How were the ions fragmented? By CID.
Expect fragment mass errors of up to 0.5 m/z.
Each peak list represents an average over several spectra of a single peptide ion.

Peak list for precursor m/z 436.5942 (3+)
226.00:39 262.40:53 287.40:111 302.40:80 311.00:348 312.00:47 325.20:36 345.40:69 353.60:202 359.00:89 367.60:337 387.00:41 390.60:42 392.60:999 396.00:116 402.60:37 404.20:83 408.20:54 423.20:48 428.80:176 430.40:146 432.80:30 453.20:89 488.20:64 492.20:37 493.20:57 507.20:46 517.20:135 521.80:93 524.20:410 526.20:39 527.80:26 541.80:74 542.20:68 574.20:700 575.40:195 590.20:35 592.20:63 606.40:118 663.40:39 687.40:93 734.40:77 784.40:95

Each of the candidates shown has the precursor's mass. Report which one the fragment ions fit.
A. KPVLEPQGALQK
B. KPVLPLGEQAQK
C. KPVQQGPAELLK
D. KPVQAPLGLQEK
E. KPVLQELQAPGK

Result: D, KPVQAPLGLQEK. The matched b and y ions number 6 for A, 9 for B, 8 for C, 19 for D and 5 for E.

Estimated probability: 99%
Explained peaks: 226.00 b2, 311.00 b6^2+, 325.20 b3, 367.60 b7^2+, 392.60 y7^2+, 396.00 b8^2+, 404.20 y3, 453.20 b4, 492.20 y9^2+, 507.20 b5-NH3, 517.20 y4, 524.20 b5, 541.80 y10^2+, 574.20 y5, 590.20 y11^2+, 687.40 y6, 734.40 b7, 784.40 y7